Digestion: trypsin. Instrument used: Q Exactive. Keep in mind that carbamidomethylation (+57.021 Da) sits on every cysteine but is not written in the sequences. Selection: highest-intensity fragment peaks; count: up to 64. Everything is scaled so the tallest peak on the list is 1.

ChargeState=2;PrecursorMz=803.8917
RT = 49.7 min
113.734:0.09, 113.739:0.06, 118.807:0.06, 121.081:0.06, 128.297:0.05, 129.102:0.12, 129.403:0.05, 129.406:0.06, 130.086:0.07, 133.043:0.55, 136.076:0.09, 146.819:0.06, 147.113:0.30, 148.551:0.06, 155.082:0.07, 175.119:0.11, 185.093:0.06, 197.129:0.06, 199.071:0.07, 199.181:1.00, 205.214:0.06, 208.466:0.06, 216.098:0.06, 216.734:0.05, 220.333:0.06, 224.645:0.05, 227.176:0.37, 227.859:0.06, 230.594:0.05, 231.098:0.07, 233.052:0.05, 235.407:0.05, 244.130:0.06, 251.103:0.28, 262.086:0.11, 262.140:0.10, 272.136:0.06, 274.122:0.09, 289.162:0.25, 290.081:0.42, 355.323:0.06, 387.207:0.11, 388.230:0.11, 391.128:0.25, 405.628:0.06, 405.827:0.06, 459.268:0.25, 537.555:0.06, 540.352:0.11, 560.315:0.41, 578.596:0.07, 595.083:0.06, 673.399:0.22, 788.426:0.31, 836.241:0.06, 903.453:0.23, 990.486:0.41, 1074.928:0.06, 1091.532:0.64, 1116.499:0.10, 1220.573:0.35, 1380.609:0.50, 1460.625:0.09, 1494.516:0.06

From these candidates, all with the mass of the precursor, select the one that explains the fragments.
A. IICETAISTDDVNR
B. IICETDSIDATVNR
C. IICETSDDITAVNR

C.

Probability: 99%
Peaks accounted for: a2 at 199.181; y10 at 1091.532; immonium C(cam) at 133.043; y12 at 1380.609; internal CE at 290.081; y5 at 560.315; y9 at 990.486; b2 at 227.176; y11 at 1220.573; y7 at 788.426; y4 at 459.268; y2 at 289.162; internal CET at 391.128; y8 at 903.453; y6 at 673.399; b3 at 387.207; y3 at 388.230; internal CE-CO at 262.086; y1 at 175.119; internal IC at 274.122; internal ET at 231.098; y2-NH3 at 272.136